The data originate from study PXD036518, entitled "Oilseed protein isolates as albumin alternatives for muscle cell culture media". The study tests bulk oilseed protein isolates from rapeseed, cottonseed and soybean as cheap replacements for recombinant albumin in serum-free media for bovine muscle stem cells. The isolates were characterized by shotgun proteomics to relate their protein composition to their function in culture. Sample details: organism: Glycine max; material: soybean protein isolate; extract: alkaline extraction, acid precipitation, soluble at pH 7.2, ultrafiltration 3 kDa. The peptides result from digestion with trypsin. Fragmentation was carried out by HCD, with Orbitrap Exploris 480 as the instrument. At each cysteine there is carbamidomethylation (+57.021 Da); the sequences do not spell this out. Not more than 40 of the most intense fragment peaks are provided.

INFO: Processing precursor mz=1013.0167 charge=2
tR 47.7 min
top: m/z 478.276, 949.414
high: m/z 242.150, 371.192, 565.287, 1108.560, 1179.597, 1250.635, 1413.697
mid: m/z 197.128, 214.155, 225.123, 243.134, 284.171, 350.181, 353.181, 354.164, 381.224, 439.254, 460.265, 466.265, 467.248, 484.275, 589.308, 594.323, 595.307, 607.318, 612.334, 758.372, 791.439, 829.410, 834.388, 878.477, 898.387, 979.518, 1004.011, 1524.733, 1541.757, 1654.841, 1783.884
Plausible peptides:
#1 QLELQYAAETSALEPPHK - near certain, 99%
Chemical formula: C90H141N23O30; Theoretical neutral mass: 2024.0215 Da; Explained intensity: 78%; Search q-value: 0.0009; Measured neutral mass: 2024.019 Da
Annotation: 284.17 is y2, 381.22 is y3, 478.28 is y4, 607.32 is y5, 791.44 is y7, 878.48 is y8, 979.52 is y9, 1108.56 is y10, 1179.60 is y11, 1250.64 is y12, 1413.70 is y13, 1541.76 is y14, 1654.84 is y15, 1783.88 is y16, 242.15 is b2, 371.19 is b3, 484.28 is b4, 612.33 is b5, 460.27 is y4-H2O, 589.31 is y5-H2O, 1524.73 is y14-NH3, 225.12 is b2-NH3, 353.18 is b3-H2O, 354.16 is b3-NH3, 466.27 is b4-H2O, 467.25 is b4-NH3, 594.32 is b5-H2O, 595.31 is b5-NH3, 758.37 is b6-NH3, 829.41 is b7-NH3, 214.16 is a2, 1004.01 is precursor-H2O++, 243.13 is int LE